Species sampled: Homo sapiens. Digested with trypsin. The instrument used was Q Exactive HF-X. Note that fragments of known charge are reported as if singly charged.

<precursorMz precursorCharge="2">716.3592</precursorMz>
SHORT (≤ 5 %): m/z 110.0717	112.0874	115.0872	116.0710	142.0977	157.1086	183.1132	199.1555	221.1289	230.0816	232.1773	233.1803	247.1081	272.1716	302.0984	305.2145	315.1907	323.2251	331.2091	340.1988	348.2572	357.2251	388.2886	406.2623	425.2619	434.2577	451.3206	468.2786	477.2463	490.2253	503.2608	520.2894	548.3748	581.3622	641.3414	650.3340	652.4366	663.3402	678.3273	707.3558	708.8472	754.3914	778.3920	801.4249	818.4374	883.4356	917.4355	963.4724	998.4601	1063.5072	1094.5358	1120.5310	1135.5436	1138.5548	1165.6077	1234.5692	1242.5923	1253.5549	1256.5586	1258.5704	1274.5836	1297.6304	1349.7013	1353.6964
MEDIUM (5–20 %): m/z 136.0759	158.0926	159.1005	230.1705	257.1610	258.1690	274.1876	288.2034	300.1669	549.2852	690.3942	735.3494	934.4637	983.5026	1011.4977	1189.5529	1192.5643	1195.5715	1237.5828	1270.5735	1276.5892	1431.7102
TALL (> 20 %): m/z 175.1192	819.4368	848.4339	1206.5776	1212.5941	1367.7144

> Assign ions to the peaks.
175.1192 y1 +R
274.1876 y2 +V
754.3914 y6
883.4356 y7 +E
998.4601 y8 +D
434.2577 b1 +(+304.21)-E
549.2852 b2 +D
678.3273 b3 +E
735.3494 b4 +G
848.4339 b5 +L
1011.4977 b6 +Y
157.1086 y1-H2O
158.0926 y1-NH3
257.1610 y2-NH3
357.2251 y3-CH4SO
520.2894 y4-CH4SO
690.3942 y6-CH4SO
819.4368 y7-CH4SO
934.4637 y8-CH4SO
1094.5358 b7-CH4SO
406.2623 a1
650.3340 a3
983.5026 a6
707.3558 p-H2O 2+
1431.7102 p
112.0874 immonium R-NH3
136.0759 immonium Y
305.2145 tag ion

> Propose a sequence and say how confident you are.
(+304.21)-EDEGLYM(+15.99)VR, confident, 99%